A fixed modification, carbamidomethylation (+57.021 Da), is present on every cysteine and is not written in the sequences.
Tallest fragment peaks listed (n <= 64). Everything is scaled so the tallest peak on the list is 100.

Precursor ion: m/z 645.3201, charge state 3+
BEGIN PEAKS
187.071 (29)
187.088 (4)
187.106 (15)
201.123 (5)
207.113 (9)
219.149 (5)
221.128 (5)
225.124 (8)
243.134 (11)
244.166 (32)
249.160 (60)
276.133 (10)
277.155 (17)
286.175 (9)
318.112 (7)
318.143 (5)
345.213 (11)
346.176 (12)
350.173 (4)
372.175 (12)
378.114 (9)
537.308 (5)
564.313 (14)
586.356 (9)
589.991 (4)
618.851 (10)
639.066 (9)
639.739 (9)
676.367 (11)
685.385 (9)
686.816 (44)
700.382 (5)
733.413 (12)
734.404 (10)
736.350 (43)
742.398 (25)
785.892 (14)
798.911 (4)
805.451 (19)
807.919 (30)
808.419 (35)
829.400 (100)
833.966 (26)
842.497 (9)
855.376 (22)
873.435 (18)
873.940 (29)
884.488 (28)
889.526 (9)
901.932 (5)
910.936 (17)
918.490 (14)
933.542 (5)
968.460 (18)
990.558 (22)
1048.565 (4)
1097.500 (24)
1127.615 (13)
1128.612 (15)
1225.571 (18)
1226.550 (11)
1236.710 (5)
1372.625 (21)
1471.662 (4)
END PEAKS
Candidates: {"LYSVVFQEICNRYDK": "confident, 99%"}
Bonds covered: 9 of 14
Source protein: Pseudouridine-5'-phosphatase (PUDP, Q08623)
Protein positions: 25-39
Organism: Homo sapiens
Neutral mass: 1932.938 Da
Residues whose order the peaks leave open: C10-K15
Annotated peaks:
BEGIN PEAKS
187.071 (29) (unassigned)
187.088 (4) (unassigned)
187.106 (15) (unassigned)
201.123 (5) (unassigned)
207.113 (9) (unassigned)
219.149 (5) (unassigned)
221.128 (5) (unassigned)
225.124 (8) (unassigned)
243.134 (11) (unassigned)
244.166 (32) (unassigned)
249.160 (60) (a2)
276.133 (10) (unassigned)
277.155 (17) (b2)
286.175 (9) (internal SVV)
318.112 (7) (unassigned)
318.143 (5) (unassigned)
345.213 (11) (unassigned)
346.176 (12) (b3-H2O)
350.173 (4) (internal YSV)
372.175 (12) (unassigned)
378.114 (9) (unassigned)
537.308 (5) (unassigned)
564.313 (14) (unassigned)
586.356 (9) (unassigned)
589.991 (4) (unassigned)
618.851 (10) (unassigned)
639.066 (9) (unassigned)
639.739 (9) (unassigned)
676.367 (11) (unassigned)
685.385 (9) (unassigned)
686.816 (44) (y10++)
700.382 (5) (unassigned)
733.413 (12) (unassigned)
734.404 (10) (unassigned)
736.350 (43) (y11++)
742.398 (25) (unassigned)
785.892 (14) (y12++)
798.911 (4) (unassigned)
805.451 (19) (unassigned)
807.919 (30) (unassigned)
808.419 (35) (unassigned)
829.400 (100) (y13++)
833.966 (26) (unassigned)
842.497 (9) (unassigned)
855.376 (22) (y6)
873.435 (18) (unassigned)
873.940 (29) (unassigned)
884.488 (28) (unassigned)
889.526 (9) (unassigned)
901.932 (5) (y14-H2O++)
910.936 (17) (y14++)
918.490 (14) (unassigned)
933.542 (5) (unassigned)
968.460 (18) (y7)
990.558 (22) (unassigned)
1048.565 (4) (unassigned)
1097.500 (24) (y8)
1127.615 (13) (unassigned)
1128.612 (15) (unassigned)
1225.571 (18) (y9)
1226.550 (11) (unassigned)
1236.710 (5) (unassigned)
1372.625 (21) (y10)
1471.662 (4) (unassigned)
END PEAKS

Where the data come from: The sample material stems from Homo sapiens. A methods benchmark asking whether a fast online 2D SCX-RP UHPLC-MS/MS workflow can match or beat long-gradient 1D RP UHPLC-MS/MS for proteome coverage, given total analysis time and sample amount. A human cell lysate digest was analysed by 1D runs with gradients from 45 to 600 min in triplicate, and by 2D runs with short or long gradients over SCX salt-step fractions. Experimental condition: material: cell lysate tryptic digest; method: 1D RP UHPLC-MS/MS, 600 min gradient. Enzymatic digestion was performed using trypsin. How were the ions fragmented? By HCD.